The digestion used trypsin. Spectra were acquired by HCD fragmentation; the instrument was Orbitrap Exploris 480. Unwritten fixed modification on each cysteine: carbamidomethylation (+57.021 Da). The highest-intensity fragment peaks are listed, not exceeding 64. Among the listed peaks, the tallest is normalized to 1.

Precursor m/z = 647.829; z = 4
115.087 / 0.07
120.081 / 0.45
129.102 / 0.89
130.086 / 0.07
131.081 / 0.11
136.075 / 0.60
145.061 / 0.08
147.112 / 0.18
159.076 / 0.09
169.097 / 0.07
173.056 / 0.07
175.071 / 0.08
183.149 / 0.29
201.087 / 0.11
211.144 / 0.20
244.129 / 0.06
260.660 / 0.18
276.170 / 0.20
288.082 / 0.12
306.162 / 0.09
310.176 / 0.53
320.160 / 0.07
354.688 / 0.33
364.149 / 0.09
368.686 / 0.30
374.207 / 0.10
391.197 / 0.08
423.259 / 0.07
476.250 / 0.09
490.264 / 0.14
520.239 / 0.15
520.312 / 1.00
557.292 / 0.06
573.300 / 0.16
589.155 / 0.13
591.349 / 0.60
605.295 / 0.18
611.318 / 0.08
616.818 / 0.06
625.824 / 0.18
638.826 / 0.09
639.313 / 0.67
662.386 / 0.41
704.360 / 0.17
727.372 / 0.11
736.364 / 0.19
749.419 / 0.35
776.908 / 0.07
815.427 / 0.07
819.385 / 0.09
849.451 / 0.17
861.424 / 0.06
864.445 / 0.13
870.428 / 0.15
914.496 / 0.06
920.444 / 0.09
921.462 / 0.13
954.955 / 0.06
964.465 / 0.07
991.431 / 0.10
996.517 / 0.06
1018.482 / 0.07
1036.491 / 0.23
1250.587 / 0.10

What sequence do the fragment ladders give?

Neutral precursor mass: 2587.287 Da, from m/z 647.829 at charge 4+.

y series (read from the C-terminus; start 19.018, water plus a proton):
y1 147.112: +128.094 = K
y2 310.176: +163.064 = Y
y3 423.259: +113.083 = L/I
y4 520.312: +97.053 = P
y5 591.349: +71.037 = A
y6 662.386: +71.037 = A
y7 749.419: +87.033 = S
y8 864.445: +115.026 = D
y9 921.462: +57.017 = G
y10 1036.491: +115.029 = a gap consistent with D
y12 1250.587: +214.096 = possibly D + V (order not shown)
Delta mass, final y ion to intact peptide (MH+): 1337.71 = a gap, left open

b series | from N-terminus | start H+ (1.007):
b2 276.170: +275.163 = possibly F + K (order not shown)
b4 476.250: +200.080 = possibly A + E (order not shown)
b5 639.313: +163.063 = Y
b6 736.364: +97.051 = P
b7 849.451: +113.087 = L/I
b8 996.517: +147.066 = F

Given the precursor mass, the b ion at 996.517 and the y ion at 1250.587 break bonds that are 342.20 apart: possibly R + W (order not shown)

Together the steps give <275.163><200.080>YPLF<342.20><214.096><115.029>GDSAAPLYK, with each open stretch written as its mass. L = Leu or Ile.

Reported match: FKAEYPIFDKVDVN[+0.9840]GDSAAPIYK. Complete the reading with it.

275.163: FK, 275.163 by calculation
200.080: AE, 200.080 by calculation
342.20: DKV, 342.190 by calculation
214.096: DV, 214.095 by calculation
115.029: N[+0.9840], 115.027 by calculation
Whole peptide: calculated 2587.285 Da, measured 2587.287.

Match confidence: 99%
Peak labels: y4 = 520.31, y1-H2O = 129.10, b5 = 639.31, y5 = 591.35, immonium Y = 136.08, y2 = 310.18, immonium F = 120.08, y6 = 662.39, y7 = 749.42, b6++ = 368.69, int. PI-CO = 183.15, y10 = 1036.49, b2 = 276.17, int. PI = 211.14, b6 = 736.36, y1 = 147.11, y4++ = 260.66, b7 = 849.45, y16++ = 870.43, int. FDKV = 490.26, y8 = 864.45, y9 = 921.46, int. N[+0.9840]GD = 288.08, int. SA-CO = 131.08, b12++ = 727.37, int. AE = 201.09, y12 = 1250.59, int. YPI = 374.21, int. SA = 159.08, b4 = 476.25, b16++ = 920.44, int. AEY = 364.15, b10-H2O++ = 611.32, int. FDK = 391.20, int. N[+0.9840]G-CO = 145.06, int. N[+0.9840]G = 173.06, b5++ = 320.16, y10-H2O = 1018.48, y1-NH3 = 130.09, int. AP = 169.10, y3 = 423.26, b13++ = 776.91, b8 = 996.52, b17-H2O++ = 954.96, y16-H2O++ = 861.42, int. DK = 244.13